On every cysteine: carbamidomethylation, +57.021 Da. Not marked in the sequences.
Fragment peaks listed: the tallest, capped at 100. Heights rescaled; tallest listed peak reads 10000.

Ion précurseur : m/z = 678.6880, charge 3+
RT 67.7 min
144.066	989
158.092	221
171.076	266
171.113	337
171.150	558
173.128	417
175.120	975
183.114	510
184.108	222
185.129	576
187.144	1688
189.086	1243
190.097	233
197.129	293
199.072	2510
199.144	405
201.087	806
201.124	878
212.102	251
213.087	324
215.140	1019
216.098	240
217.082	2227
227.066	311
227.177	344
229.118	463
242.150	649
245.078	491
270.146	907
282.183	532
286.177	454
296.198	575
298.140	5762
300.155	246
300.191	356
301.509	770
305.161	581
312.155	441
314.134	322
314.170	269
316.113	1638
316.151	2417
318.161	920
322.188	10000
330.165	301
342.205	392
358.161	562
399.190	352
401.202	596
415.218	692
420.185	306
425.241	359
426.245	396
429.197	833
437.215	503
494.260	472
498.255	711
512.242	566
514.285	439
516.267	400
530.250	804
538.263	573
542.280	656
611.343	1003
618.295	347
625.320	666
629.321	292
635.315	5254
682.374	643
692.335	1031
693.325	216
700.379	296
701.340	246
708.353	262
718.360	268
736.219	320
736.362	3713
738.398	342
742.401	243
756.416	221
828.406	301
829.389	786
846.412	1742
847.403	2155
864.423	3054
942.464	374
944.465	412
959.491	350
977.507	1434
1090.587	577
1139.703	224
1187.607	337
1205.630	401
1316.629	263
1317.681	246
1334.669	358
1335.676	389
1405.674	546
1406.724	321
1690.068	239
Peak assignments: 175.120 -> y1; 322.188 -> y2; 437.215 -> y3; 538.263 -> y4; 635.315 -> y5; 318.161 -> y5++; 736.362 -> y6; 864.423 -> y7; 977.507 -> y8; 1090.587 -> y9; 1205.630 -> y10; 1334.669 -> y11; 217.082 -> b2; 316.151 -> b3; 415.218 -> b4; 516.267 -> b5; 700.379 -> b7; 944.465 -> b9; 158.092 -> y1-NH3; 305.161 -> y2-NH3; 420.185 -> y3-NH3; 618.295 -> y5-NH3; 718.360 -> y6-H2O; 846.412 -> y7-H2O; 847.403 -> y7-NH3; 959.491 -> y8-H2O; 1187.607 -> y10-H2O; 199.072 -> b2-H2O; 298.140 -> b3-H2O; 498.255 -> b5-H2O; 611.343 -> b6-H2O; 682.374 -> b7-H2O; 189.086 -> a2; 171.150 -> int. VV-CO; 173.128 -> int. TV-CO; 183.114 -> int. TV-H2O; 185.129 -> int. LA; 187.144 -> int. TL-CO; 197.129 -> int. TL-H2O; 199.144 -> int. VV; 201.087 -> int. AE; 201.124 -> int. TV; 215.140 -> int. TL; 227.066 -> int. ED-H2O; 227.177 -> int. LL; 229.118 -> int. DL; 242.150 -> int. LQ; 245.078 -> int. ED; 282.183 -> int. TVV-H2O; 286.177 -> int. TLA; 300.155 -> int. TPT; 300.191 -> int. TVV; 314.134 -> int. PTD; 314.170 -> int. LAE; 316.113 -> int. AED; 342.205 -> int. DLL; 358.161 -> int. EDL; 429.197 -> int. LAED; 1335.676 -> y11 iso1
Peptide candidates:
#1 DTVVTLAEDLLQTPTDFR	0.99
PTMs: none
Chemical formula: C89H144N22O32
Calculated monoisotopic mass: 2033.0317 Da
Precursor mass error: +5.1 ppm
Intensity explained: 79%
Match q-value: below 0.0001
Stretches of unproven order: D1-T2, L6-A7

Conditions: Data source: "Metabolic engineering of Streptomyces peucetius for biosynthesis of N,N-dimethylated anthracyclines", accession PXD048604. Organism(s): Streptomyces peucetius subsp. caesius. Proteolysis was carried out with trypsin. The measurements used Q Exactive HF as the mass spectrometer and HCD for fragmentation.